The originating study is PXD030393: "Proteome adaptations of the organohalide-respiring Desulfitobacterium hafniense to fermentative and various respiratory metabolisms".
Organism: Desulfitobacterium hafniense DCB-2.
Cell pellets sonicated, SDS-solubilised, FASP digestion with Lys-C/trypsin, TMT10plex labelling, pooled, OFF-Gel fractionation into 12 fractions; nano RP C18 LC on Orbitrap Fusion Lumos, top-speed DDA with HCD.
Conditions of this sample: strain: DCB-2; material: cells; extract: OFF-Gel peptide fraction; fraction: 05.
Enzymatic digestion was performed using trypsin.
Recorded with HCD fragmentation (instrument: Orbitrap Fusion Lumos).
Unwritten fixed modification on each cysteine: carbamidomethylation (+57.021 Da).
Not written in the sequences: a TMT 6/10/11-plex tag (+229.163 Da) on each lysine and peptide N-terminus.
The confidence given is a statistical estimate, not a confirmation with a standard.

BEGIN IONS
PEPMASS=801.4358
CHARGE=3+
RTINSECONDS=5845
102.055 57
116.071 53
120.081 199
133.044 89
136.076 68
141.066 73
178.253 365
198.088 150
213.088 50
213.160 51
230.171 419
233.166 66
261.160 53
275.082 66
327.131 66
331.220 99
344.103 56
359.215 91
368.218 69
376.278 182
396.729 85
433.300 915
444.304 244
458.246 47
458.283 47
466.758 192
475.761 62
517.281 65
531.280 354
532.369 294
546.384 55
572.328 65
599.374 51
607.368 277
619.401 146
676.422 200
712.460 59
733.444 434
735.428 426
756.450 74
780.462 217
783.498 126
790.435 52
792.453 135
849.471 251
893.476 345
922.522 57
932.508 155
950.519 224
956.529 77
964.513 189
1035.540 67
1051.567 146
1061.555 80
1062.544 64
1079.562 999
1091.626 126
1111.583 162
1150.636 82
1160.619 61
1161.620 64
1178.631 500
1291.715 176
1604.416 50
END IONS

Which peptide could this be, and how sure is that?
TIYQGGTEVIFACGGSVGK
Probability: 99%

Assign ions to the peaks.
{"b8+": 1079.562, "y2+": 433.300, "b9+": 1178.631, "y6+": 733.444, "b4+": 735.428, "tag ion": 230.171, "y7+": 893.476, "y3+": 532.369, "b3+": 607.368, "b6+": 849.471, "b2+": 444.304, "b7+": 950.519, "y5+": 676.422, "imm. F": 120.081, "y8+": 964.513, "y1+": 376.278, "b10+": 1291.715, "y9+": 1111.583, "b7-H2O+": 932.508, "y4+": 619.401, "a8+": 1051.567, "b5+": 792.453, "b1+": 331.220, "imm. C(cam)": 133.044, "a9+": 1150.636, "b8-H2O+": 1061.555, "imm. Y": 136.076, "IF-CO internal": 233.166, "CGG internal": 275.082, "b9-H2O+ M+1": 1161.620, "b8-NH3+": 1062.544, "b9-H2O+": 1160.619, "imm. E": 102.055, "a7+": 922.522, "IF internal": 261.160, "VI internal": 213.160}